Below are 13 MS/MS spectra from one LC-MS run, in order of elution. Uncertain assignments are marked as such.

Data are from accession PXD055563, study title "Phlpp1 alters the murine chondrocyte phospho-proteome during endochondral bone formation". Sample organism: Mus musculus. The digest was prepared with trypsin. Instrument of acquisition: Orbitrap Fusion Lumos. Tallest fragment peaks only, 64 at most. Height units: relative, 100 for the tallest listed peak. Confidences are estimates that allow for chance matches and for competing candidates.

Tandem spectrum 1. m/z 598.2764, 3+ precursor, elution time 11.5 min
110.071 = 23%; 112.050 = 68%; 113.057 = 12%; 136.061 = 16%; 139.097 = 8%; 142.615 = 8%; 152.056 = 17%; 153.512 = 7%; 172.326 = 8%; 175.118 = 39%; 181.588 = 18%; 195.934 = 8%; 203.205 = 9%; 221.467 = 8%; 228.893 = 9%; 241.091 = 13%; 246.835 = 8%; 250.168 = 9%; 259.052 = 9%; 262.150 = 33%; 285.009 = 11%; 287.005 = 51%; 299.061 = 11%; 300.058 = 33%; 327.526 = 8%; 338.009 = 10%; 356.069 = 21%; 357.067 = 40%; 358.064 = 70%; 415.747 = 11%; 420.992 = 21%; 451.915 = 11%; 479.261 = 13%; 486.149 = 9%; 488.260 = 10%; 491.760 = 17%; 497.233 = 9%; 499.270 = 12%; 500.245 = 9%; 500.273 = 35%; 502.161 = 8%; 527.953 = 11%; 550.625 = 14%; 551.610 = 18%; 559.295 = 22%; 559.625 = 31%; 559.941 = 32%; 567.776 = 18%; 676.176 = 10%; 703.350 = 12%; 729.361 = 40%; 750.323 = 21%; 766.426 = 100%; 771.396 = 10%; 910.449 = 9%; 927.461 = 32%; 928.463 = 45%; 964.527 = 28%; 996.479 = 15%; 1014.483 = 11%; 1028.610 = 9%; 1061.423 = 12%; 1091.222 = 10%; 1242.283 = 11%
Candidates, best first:
#1 (+304.21)-GRRSS(+79.97)DTEEESR | tentative
#2 (+304.21)-GRRS(+79.97)SDTEEESR | speculative
Localization is not certain.
From protein: Serine/Arginine-related protein 53 (Rsrc1, Q9DBU6)
Fragment ions (first sequence): 175.118 [y1], 262.150 [y2], 415.747 [b5-H3PO4^2], 750.323 [y6], 910.449 [b5-H2O], 928.463 [b5]

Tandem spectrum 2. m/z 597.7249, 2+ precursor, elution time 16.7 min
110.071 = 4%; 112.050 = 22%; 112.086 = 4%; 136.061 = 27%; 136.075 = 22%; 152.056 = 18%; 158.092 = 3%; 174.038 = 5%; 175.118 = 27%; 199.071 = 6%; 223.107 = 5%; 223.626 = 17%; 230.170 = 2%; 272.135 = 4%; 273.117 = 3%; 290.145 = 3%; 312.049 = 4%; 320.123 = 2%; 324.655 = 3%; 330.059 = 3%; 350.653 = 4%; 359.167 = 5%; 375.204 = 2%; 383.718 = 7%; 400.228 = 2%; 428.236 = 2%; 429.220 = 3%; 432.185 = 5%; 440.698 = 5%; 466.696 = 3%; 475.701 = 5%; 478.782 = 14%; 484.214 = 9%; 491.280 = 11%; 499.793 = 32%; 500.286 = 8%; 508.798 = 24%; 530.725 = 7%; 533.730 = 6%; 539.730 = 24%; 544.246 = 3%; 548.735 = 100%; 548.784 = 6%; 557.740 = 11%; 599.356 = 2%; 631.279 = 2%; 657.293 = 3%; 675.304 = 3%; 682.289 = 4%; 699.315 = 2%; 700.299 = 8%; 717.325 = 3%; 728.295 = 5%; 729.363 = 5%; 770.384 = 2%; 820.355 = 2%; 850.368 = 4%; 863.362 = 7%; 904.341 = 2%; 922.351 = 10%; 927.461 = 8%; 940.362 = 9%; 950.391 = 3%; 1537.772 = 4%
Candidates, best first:
#1 (+42.01)-SSYS(+79.97)SDRDR | firm
Precursor error: +0.2 ppm
Order taken from the database: S1-S4, S5-R7
Fragment ions: 112.086 [immonium R-NH3], 136.075 [immonium Y], 158.092 [y1-NH3], 175.118 [y1], 199.071 [b2-H2O], 272.135 [y2-H2O], 273.117 [y2-NH3], 290.145 [y2], 324.655 [y5^2], 359.167 [y6-H3PO4^2], 428.236 [y3-H2O], 429.220 [y3-NH3], 440.698 [y7-H3PO4^2], 484.214 [y8-H3PO4^2], 544.246 [y4-NH3], 548.735 [precursor-H3PO4^2], 631.279 [y5-NH3], 717.325 [y6-H3PO4], 922.351 [b8-H3PO4]

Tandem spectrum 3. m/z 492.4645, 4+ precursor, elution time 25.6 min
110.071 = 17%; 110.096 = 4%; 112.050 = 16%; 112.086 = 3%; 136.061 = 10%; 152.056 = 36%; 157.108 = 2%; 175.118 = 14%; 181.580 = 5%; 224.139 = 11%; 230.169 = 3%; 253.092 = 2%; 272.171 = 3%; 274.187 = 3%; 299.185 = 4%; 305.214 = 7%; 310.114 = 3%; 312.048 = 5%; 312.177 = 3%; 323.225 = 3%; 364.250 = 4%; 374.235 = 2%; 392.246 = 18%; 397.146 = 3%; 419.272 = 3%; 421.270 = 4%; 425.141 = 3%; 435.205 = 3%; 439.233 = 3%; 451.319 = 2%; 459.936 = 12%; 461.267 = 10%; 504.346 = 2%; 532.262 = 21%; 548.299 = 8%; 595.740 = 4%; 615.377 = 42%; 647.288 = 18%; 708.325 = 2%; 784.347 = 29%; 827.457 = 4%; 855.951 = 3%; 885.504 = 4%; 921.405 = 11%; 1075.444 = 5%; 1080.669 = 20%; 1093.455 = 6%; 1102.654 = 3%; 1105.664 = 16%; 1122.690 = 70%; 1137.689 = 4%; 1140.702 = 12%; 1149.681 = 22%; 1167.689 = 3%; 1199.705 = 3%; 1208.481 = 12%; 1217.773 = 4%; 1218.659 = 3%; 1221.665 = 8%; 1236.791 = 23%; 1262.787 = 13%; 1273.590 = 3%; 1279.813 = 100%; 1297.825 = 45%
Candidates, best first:
#1 (+304.21)-SS(+79.97)SLDGDHHDGYHR | fair
#2 (+304.21)-SSS(+79.97)LDGDHHDGYHR | speculative
Localization is not certain.
From protein: pre-mRNA 3' end processing protein WDR33 (Wdr33, Q8K4P0)
Fragment ions (first sequence): 110.071 [immonium H], 112.086 [immonium R-NH3], 157.108 [y1-H2O], 175.118 [y1], 305.214 [cleaved tag], 310.114 [int. GDH], 312.177 [y2], 364.250 [a1], 392.246 [b1], 425.141 [int. DGDH], 461.267 [b2-H3PO4], 532.262 [y4], 548.299 [b3-H3PO4], 595.740 [y10-H2O^2], 647.288 [y5], 784.347 [y6], 921.405 [y7], 1075.444 [y9-H2O], 1093.455 [y9], 1208.481 [y10]

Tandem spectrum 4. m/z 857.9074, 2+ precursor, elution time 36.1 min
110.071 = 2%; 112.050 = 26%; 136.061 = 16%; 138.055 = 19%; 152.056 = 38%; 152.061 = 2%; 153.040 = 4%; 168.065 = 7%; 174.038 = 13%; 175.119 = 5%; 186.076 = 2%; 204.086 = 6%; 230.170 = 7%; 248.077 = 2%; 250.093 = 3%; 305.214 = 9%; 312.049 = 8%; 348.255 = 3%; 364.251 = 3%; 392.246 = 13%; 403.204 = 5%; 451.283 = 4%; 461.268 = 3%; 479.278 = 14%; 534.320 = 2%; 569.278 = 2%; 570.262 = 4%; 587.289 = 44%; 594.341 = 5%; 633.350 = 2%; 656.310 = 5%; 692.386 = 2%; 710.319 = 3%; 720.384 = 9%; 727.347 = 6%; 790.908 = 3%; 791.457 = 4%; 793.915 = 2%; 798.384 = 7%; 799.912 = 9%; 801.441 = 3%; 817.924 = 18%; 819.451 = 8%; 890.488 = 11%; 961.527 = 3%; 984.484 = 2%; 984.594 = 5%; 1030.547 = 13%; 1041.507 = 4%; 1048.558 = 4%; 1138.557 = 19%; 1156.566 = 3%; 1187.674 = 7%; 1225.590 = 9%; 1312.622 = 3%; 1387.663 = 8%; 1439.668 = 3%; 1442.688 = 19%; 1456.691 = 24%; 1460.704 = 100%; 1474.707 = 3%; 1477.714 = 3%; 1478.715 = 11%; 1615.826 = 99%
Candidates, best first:
#1 (+304.21)-SSPGSVAAS(+79.97)PSGGGGR | good
#2 (+304.21)-SSPGSVAASPS(+79.97)GGGGR | speculative
Localization is not certain.
Precursor error: -0.3 ppm
From protein: Oxysterol-binding protein-related protein 10 (Osbpl10, S4R1M9)
Order taken from the database: P3-G4, P10-S11
Fragment ions (first sequence): 175.119 [y1], 305.214 [cleaved tag], 364.251 [a1], 392.246 [b1], 403.204 [y5], 451.283 [a2], 461.268 [b2-H2O], 479.278 [b2], 569.278 [y7-H2O], 570.262 [y7-NH3], 587.289 [y7], 633.350 [b4], 656.310 [y8-H3PO4], 692.386 [a5], 720.384 [b5], 727.347 [y9-H3PO4], 791.457 [a6], 798.384 [y10-H3PO4], 801.441 [b6-H2O], 819.451 [b6], 890.488 [b7], 961.527 [b8], 984.484 [y12-H3PO4], 1030.547 [b9-H3PO4], 1041.507 [y13-H3PO4], 1138.557 [y14-H3PO4]

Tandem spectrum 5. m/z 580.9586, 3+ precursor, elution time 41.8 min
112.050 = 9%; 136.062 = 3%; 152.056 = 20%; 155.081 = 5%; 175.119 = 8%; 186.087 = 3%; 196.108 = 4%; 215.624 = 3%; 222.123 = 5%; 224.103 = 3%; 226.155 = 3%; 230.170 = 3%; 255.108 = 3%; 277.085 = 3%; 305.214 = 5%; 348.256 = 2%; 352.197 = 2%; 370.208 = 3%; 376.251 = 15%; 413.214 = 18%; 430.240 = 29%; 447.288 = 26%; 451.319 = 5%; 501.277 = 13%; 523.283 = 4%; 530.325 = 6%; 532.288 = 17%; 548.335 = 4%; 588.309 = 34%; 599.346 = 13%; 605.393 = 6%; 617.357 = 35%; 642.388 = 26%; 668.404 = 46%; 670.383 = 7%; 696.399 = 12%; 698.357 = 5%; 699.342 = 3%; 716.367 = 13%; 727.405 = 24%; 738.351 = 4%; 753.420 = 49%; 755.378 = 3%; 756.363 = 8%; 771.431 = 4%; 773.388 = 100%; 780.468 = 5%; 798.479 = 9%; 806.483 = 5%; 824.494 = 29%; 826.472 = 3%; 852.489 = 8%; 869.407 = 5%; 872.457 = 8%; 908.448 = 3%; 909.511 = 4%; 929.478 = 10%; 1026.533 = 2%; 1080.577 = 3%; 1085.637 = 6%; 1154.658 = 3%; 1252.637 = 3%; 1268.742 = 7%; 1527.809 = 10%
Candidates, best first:
#1 (+304.21)-AATS(+79.97)PGVGQSAPGTR | firm
Precursor error: +0.7 ppm
From protein: Protein Jade-1 (Jade1, Q6ZPI0)
Order taken from the database: P12-T14
Fragment ions: 155.081 [int. PG], 175.119 [y1], 186.087 [int. GQ], 215.624 [y4^2], 305.214 [cleaved tag], 348.256 [a1], 376.251 [b1], 413.214 [y4-NH3], 430.240 [y4], 447.288 [b2], 501.277 [y5], 530.325 [b3-H2O], 548.335 [b3], 588.309 [y6], 617.357 [b4-H3PO4], 698.357 [y7-H2O], 699.342 [y7-NH3], 716.367 [y7], 755.378 [y8-H2O], 756.363 [y8-NH3], 771.431 [b6-H3PO4], 773.388 [y8], 869.407 [b6], 872.457 [y9], 929.478 [y10], 1026.533 [y11]

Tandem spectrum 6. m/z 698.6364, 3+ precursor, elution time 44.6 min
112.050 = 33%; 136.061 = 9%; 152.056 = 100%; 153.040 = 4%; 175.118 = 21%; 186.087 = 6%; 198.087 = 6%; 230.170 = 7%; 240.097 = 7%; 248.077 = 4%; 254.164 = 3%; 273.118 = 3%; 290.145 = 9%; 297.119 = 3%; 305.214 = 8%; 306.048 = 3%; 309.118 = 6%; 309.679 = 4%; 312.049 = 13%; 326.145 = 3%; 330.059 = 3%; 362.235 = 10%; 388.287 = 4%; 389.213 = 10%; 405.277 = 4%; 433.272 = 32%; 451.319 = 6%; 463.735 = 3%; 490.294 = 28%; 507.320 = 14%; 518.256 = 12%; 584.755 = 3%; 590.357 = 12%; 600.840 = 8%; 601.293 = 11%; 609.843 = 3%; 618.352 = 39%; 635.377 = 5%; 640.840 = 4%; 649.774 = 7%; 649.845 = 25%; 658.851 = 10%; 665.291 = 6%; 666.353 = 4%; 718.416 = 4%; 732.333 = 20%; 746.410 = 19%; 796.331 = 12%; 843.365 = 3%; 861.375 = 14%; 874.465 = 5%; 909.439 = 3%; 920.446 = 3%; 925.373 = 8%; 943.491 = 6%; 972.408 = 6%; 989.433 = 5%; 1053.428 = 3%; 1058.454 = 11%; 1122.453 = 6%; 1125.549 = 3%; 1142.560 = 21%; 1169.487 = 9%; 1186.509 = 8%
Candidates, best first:
#1 (+304.21)-GAGQQQS(+79.97)QEMM(+15.99)EVDR | good
Precursor error: -0.3 ppm
From protein: Protein phosphatase 1 regulatory subunit 7 (Ppp1r7, Q3UM45)
Order taken from the database: none
Fragment ions: 175.118 [y1], 273.118 [y2-NH3], 290.145 [y2], 305.214 [cleaved tag], 362.235 [b1], 389.213 [y3], 405.277 [a2], 433.272 [b2], 490.294 [b3], 518.256 [y4], 590.357 [a4], 601.293 [y5-CH4SO], 618.352 [b4], 665.291 [y5], 718.416 [a5], 732.333 [y6-CH4SO], 746.410 [b5], 796.331 [y6], 861.375 [y7-CH4SO], 874.465 [b6], 925.373 [y7], 943.491 [b7-H3PO4], 989.433 [y8-CH4SO], 1053.428 [y8], 1122.453 [y9-H3PO4]

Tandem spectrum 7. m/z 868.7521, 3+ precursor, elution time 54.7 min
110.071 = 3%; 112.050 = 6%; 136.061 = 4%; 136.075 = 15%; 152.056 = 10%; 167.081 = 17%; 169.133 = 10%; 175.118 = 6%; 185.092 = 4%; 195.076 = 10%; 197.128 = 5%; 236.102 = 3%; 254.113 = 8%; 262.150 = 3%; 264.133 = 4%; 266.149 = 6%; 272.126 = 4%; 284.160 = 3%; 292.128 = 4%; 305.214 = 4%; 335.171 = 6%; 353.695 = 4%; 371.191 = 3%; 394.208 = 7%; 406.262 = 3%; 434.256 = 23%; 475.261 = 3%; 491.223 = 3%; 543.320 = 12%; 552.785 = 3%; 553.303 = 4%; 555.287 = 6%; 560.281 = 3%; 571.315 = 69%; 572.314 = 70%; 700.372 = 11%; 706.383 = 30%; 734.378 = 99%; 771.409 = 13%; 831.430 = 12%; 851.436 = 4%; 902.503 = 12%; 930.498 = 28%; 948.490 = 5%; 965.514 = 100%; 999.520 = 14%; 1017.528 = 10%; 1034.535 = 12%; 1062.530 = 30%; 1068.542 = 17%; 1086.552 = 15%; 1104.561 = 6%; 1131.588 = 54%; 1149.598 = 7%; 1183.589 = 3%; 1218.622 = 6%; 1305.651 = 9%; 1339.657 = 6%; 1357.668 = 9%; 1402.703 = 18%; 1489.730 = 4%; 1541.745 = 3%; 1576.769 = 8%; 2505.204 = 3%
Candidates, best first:
#1 (+304.21)-EHYPVSSPSSPS(+79.97)PPAQPGGVSR | tentative
#2 (+304.21)-EHYPVSSPSS(+79.97)PSPPAQPGGVSR | tentative
Localization is not certain.
From protein: Ankyrin repeat domain-containing protein 17 (Ankrd17, Q99NH0)
Fragment ions (first sequence): 110.071 [immonium H], 136.075 [immonium Y], 167.081 [int. SP-H2O], 169.133 [int. PV-CO], 175.118 [y1], 185.092 [int. SP], 197.128 [int. PV], 262.150 [y2], 266.149 [int. PPA], 284.160 [int. PVS], 305.214 [cleaved tag], 371.191 [int. PVSS], 394.208 [int. PPAQ], 406.262 [a1], 434.256 [b1], 475.261 [y5], 543.320 [a2], 552.785 [b7^2], 553.303 [b2-H2O], 555.287 [y6-NH3], 571.315 [b2], 572.314 [y6], 700.372 [y7], 706.383 [a3], 734.378 [b3], 771.409 [y8], 831.430 [b4], 851.436 [y9-NH3], 902.503 [a5], 930.498 [b5], 948.490 [y10-NH3], 965.514 [y10], 999.520 [b6-H2O], 1017.528 [b6], 1034.535 [y11-H3PO4], 1086.552 [b7-H2O], 1104.561 [b7], 1131.588 [y12-H3PO4], 1218.622 [y13-H3PO4], 1305.651 [y14-H3PO4], 1357.668 [b10-H2O], 1402.703 [y15-H3PO4], 1489.730 [y16-H3PO4], 1541.745 [b12-H3PO4], 1576.769 [y17-H3PO4]

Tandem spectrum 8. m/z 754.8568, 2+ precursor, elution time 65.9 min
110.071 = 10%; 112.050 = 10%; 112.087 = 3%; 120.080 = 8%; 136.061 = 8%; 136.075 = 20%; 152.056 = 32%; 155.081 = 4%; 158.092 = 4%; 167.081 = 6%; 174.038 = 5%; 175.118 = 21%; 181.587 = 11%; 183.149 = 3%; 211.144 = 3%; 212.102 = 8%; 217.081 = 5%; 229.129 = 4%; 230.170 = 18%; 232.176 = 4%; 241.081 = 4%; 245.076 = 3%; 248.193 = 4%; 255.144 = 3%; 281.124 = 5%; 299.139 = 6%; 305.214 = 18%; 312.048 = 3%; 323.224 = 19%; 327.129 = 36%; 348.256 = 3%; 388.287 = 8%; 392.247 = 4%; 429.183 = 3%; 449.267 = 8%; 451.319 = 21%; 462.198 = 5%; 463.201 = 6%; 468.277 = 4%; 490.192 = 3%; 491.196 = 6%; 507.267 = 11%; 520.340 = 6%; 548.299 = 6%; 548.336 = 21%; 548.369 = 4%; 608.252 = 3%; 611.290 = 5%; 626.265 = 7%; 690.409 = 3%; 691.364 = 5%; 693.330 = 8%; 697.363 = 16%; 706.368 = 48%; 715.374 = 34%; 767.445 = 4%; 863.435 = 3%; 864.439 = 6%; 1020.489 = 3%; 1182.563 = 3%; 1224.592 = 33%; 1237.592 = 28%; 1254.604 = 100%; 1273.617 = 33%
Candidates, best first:
#1 (+304.21)-SSS(+79.97)GLGEFNAR | fair
#2 (+304.21)-SS(+79.97)SGLGEFNAR | speculative
Localization is not certain.
From protein: Rab11 family-interacting protein 4 (Rab11fip4, Q8BQP8)
Fragment ions (first sequence): 112.087 [immonium R-NH3], 120.080 [immonium F], 158.092 [y1-NH3], 175.118 [y1], 229.129 [y2-NH3], 305.214 [cleaved tag], 392.247 [b1], 507.267 [y4], 548.299 [b3-H3PO4], 693.330 [y6], 863.435 [y8]

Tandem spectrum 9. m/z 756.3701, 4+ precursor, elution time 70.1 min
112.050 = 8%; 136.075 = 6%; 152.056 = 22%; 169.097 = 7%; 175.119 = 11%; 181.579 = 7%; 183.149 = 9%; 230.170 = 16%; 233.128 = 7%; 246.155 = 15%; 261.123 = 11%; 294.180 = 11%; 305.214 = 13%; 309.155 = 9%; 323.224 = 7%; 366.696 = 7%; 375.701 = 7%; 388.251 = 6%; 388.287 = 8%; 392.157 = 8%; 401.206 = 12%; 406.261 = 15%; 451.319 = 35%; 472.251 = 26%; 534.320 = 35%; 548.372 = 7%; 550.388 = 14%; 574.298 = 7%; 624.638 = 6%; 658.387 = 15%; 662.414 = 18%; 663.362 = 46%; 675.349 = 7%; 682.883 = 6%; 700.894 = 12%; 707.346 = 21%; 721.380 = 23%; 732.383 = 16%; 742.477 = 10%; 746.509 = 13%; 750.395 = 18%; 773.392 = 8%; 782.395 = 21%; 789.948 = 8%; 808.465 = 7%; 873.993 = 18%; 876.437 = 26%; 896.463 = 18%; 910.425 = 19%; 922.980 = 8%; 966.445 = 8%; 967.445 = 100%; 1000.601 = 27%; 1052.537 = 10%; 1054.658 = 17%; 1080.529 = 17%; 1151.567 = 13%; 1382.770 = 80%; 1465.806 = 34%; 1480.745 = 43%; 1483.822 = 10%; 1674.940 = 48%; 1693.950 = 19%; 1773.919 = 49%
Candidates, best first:
#1 (+304.21)-TQESC(+57.02)GIAPLT(+79.97)PSQS(+79.97)PK(+304.21)PEAR | fair
#2 (+304.21)-TQESC(+57.02)GIAPLT(+79.97)PS(+79.97)QSPK(+304.21)PEAR | speculative
Localization is not certain.
From protein: Heat shock 70 kDa protein 12B (Hspa12b, Q9CZJ2)
Fragment ions (first sequence): 169.097 [int. AP], 175.119 [y1], 246.155 [y2], 305.214 [cleaved tag], 392.157 [int. PLT(+79.97)], 406.261 [b1], 472.251 [y4], 534.320 [b2], 624.638 [y13^3], 663.362 [b3], 732.383 [b4-H2O], 750.395 [b4], 782.395 [y11-H3PO4^2], 910.425 [b5], 922.980 [y14-H3PO4^2], 967.445 [b6], 1052.537 [a7], 1080.529 [b7], 1151.567 [b8], 1382.770 [y10-H3PO4], 1480.745 [y10], 1773.919 [y13-H3PO4]

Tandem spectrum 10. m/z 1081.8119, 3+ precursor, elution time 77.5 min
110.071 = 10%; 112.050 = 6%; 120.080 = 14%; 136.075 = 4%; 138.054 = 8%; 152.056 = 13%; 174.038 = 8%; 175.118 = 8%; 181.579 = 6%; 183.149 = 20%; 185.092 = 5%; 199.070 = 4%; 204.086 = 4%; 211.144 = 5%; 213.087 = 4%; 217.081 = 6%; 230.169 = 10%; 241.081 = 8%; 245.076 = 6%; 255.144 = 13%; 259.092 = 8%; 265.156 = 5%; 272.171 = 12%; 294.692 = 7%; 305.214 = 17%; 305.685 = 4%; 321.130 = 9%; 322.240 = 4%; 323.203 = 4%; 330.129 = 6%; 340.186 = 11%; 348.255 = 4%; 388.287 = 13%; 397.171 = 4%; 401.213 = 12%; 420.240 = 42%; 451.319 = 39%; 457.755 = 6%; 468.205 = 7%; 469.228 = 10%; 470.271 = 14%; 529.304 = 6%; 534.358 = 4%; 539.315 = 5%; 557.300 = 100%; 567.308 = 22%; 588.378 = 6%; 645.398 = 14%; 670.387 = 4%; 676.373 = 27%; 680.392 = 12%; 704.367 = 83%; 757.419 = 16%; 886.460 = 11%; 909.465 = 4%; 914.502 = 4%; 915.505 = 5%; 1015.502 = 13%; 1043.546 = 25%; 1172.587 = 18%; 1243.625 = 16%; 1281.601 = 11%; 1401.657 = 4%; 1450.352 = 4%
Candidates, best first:
#1 (+304.21)-DHFPIEEAEEEDTSS(+79.97)QEESISPTPR | tentative
#2 (+304.21)-DHFPIEEAEEEDTS(+79.97)SQEESISPTPR | speculative
#3 (+304.21)-DHFPIEEAEEEDT(+79.97)SSQEESISPTPR | speculative
Localization is not certain.
From protein: Protein TANC1 (Tanc1, Q0VGY8)
Fragment ions (first sequence): 110.071 [immonium H], 120.080 [immonium F], 175.118 [y1], 183.149 [int. PI-CO], 185.092 [int. SP], 199.070 [int. DT-H2O], 211.144 [int. PI], 217.081 [int. DT], 241.081 [int. EE-H2O], 245.076 [int. ED], 255.144 [y2-NH3], 259.092 [int. EE], 272.171 [y2], 305.214 [cleaved tag], 330.129 [int. EEA], 340.186 [int. PIE], 401.213 [b4^2], 420.240 [b1], 457.755 [b5^2], 469.228 [int. PIEE], 470.271 [y4], 529.304 [a2], 557.300 [b2], 670.387 [y6], 676.373 [a3], 704.367 [b3], 757.419 [y7], 886.460 [y8], 914.502 [b5], 1015.502 [y9], 1043.546 [b6], 1172.587 [b7], 1243.625 [b8]

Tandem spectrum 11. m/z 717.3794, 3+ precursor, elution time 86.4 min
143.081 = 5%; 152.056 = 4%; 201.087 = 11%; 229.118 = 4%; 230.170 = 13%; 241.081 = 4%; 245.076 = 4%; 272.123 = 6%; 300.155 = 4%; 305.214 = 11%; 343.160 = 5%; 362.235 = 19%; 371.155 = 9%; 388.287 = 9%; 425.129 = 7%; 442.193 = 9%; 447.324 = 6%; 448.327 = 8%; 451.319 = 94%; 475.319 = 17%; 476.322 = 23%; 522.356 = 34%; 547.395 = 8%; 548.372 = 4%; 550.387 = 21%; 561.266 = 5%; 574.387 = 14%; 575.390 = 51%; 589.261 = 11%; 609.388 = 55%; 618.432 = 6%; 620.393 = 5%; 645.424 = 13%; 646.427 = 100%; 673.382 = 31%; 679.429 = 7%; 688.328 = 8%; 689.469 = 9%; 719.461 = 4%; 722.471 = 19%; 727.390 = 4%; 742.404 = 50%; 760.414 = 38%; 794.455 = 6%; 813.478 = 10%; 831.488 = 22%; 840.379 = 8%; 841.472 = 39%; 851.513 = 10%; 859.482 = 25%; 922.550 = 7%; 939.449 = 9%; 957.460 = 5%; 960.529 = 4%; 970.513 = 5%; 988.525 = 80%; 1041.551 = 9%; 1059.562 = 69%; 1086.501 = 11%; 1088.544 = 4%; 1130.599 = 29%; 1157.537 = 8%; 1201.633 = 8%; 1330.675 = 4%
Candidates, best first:
#1 (+42.01)-S(+79.97)EK(+304.21)SVEAAAELSAK(+304.21) | good
Precursor error: -0.0 ppm
From protein: Parathymosin (Ptms, Q9D0J8)
Order taken from the database: S1-V5
Fragment ions: 143.081 [int. AA], 201.087 [int. EA], 229.118 [int. VE], 241.081 [b2-H3PO4], 272.123 [int. EAA], 300.155 [int. VEA], 305.214 [cleaved tag], 343.160 [int. EAAA], 451.319 [y1], 522.356 [y2], 609.388 [y3], 673.382 [b3-H3PO4], 722.471 [y4], 760.414 [b4-H3PO4], 840.379 [b4-H2O], 851.513 [y5], 859.482 [b5-H3PO4], 922.550 [y6], 939.449 [b5-H2O], 957.460 [b5], 988.525 [b6-H3PO4], 1059.562 [b7-H3PO4], 1086.501 [b6], 1130.599 [b8-H3PO4], 1157.537 [b7], 1201.633 [b9-H3PO4], 1330.675 [b10-H3PO4]

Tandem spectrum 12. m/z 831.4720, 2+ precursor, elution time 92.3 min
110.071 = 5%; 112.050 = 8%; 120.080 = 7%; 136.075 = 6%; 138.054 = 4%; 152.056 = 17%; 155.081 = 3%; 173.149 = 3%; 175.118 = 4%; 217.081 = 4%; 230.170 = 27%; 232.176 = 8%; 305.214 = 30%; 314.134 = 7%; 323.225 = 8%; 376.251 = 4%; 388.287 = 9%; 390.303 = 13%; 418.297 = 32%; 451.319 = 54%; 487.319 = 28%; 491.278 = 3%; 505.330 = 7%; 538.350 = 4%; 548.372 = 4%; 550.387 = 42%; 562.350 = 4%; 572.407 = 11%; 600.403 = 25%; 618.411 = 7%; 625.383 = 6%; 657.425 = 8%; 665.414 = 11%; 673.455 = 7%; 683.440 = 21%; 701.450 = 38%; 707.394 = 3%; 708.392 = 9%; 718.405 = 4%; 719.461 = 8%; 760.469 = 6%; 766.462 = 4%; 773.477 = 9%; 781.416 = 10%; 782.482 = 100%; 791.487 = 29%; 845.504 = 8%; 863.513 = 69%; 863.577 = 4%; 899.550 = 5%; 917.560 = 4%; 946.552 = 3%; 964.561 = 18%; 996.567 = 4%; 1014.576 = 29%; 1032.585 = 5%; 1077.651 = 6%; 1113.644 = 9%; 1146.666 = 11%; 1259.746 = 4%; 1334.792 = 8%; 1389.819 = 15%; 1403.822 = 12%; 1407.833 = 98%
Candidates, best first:
#1 (+304.21)-LS(+79.97)LTPTDVK(+304.21) | good
#2 (+304.21)-LSLT(+79.97)PTDVK(+304.21) | speculative
Localization is not certain.
Precursor error: -0.2 ppm
From protein: Ataxin-2-like protein (Atxn2l, Q7TQH0)
Order taken from the database: none
Fragment ions (first sequence): 217.081 [int. TD], 305.214 [cleaved tag], 314.134 [int. PTD], 390.303 [a1], 418.297 [b1], 451.319 [y1], 487.319 [b2-H3PO4], 550.387 [y2], 600.403 [b3-H3PO4], 665.414 [y3], 701.450 [b4-H3PO4], 766.462 [y4], 781.416 [b4-H2O], 782.482 [precursor-H3PO4^2], 845.504 [y5-H2O], 863.513 [y5], 899.550 [b6-H3PO4], 946.552 [y6-H2O], 964.561 [y6], 1014.576 [b7-H3PO4], 1077.651 [y7], 1113.644 [b8-H3PO4], 1146.666 [y8-H3PO4]

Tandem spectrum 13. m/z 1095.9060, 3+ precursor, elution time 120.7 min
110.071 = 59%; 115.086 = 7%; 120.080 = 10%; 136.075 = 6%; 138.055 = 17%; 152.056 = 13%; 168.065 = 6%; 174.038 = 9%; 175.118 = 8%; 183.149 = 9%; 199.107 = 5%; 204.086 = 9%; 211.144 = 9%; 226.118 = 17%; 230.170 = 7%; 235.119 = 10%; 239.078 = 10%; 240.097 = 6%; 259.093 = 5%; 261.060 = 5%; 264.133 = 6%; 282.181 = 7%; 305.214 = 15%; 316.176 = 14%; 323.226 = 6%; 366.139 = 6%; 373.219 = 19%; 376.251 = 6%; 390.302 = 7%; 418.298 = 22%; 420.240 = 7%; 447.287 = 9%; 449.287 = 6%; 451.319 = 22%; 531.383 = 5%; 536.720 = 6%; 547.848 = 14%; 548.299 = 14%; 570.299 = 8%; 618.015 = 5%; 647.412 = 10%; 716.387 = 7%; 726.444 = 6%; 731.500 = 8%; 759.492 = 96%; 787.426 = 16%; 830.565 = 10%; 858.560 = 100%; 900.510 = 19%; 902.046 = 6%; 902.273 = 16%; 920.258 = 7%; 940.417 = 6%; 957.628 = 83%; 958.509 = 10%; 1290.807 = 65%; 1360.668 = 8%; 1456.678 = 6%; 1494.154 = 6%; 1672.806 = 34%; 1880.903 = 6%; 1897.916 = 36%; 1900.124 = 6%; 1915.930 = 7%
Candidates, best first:
#1 (+304.21)-LLDLVVHPVPQPSQC(+57.02)LEFIQQS(+79.97)PTR | firm
Precursor error: +0.3 ppm
From protein: Protein ELYS (Ahctf1, Q8CJF7)
Order taken from the database: D3-L4, P8-V9, P10-S22, P23-T24
Fragment ions: 110.071 [immonium H], 120.080 [immonium F], 175.118 [y1], 199.107 [int. PT], 226.118 [int. PQ], 235.119 [int. HP], 305.214 [cleaved tag], 373.219 [y3], 390.302 [a1], 418.298 [b1], 449.287 [int. LVVH], 531.383 [b2], 547.848 [b7^2], 570.299 [y5-H3PO4], 731.500 [a4], 759.492 [b4], 830.565 [a5], 858.560 [b5], 957.628 [b6], 958.509 [y8-H3PO4], 1290.807 [b9], 1360.668 [y11-H3PO4], 1672.806 [y14-H3PO4], 1897.916 [y16-H3PO4]